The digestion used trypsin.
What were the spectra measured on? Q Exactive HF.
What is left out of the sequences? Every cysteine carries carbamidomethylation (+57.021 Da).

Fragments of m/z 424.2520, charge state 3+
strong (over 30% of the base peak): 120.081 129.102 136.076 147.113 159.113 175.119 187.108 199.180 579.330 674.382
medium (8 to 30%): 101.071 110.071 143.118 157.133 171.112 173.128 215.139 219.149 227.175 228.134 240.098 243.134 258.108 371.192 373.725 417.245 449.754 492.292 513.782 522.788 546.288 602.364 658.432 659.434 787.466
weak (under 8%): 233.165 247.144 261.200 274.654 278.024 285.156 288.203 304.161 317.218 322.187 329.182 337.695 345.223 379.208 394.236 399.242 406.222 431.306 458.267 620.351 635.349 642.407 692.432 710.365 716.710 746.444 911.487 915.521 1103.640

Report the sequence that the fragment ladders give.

The precursor is at m/z 424.2520, its charge is 3+, and its neutral mass is 1269.734 Da.

y-ion ladder, read starting at the C-terminus, from H2O plus a proton (19.018):
y1 175.119: +156.101 = R
y2 304.161: +129.042 = E
y3 417.245: +113.084 = L/I
y4 546.288: +129.043 = E
y5 674.382: +128.094 = K
y6 787.466: +113.084 = L/I
y7 915.521: +128.055 = Q
From: last y ion; to: whole peptide (MH+); difference: 355.22 = a gap of unknown composition

Reading, N- to C-terminus: <gap 355.22>QLKELER (unresolved stretches are given as masses). L = Leu or Ile.

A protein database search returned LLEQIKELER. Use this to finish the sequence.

The gap of 355.22 is LLE, calculated 355.211.
Calculated mass 1269.729 Da; observed 1269.734 Da.

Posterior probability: 99%
Ions assigned: immonium Q = 101.071; y1 = 175.119; a2 = 199.180; b2 = 227.175; y2 = 304.161; y5-NH3^2 = 329.182; y5^2 = 337.695; internal LEQ = 371.192; y6^2 = 394.236; y3 = 417.245; y7-NH3^2 = 449.754; y7^2 = 458.267; y8-H2O^2 = 513.782; y8^2 = 522.788; y4 = 546.288; y9^2 = 579.330; y5 = 674.382; y6 = 787.466; y7 = 915.521